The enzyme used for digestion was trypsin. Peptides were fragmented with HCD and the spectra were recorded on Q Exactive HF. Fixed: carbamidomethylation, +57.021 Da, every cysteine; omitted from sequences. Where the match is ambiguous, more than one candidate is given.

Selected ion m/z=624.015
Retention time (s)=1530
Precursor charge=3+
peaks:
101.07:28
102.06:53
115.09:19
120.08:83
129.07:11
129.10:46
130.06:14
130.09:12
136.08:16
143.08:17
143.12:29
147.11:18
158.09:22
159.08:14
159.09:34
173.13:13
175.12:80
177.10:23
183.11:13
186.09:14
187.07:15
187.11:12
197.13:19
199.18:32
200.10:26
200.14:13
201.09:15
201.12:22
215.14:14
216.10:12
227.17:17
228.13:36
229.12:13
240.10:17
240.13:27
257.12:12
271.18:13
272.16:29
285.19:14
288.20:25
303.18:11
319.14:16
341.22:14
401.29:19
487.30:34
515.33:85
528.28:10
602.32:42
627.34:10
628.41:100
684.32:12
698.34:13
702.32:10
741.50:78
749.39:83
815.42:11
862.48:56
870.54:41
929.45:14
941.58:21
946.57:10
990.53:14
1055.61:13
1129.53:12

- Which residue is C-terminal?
  Arginine (R)

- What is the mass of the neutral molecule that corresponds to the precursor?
  (m/z − 1.00728) × 3 = 1869.023 Da.

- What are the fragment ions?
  [(102.06, "a1+"), (158.09, "y1-NH3+"), (175.12, "y1+"), (186.09, "int(NA)"), (187.11, "int(SV)"), (199.18, "int(LL-CO)"), (200.14, "int(LN-CO)"), (201.09, "int(AE)"), (201.12, "int(VE-CO)"), (227.17, "int(LL)"), (228.13, "int(LN)"), (229.12, "int(VE)"), (240.13, "b2-H2O+"), (271.18, "y2-NH3+"), (288.20, "y2+"), (341.22, "int(LLN)"), (401.29, "y3+"), (515.33, "y4+"), (628.41, "y5+"), (684.32, "b6-H2O+"), (702.32, "b6+"), (741.50, "y6+"), (815.42, "b7+"), (862.48, "y15-NH3++"), (870.54, "y7+"), (929.45, "b8+"), (941.58, "y8+"), (1055.61, "y9+"), (1129.53, "b10+")]

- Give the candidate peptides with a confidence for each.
  EKSVEELNAELLNLLR, probability 99%

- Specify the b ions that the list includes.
  b6, b7, b8 and b10.

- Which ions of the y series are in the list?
  y1, y2, y3, y4, y5, y6, y7, y8 and y9.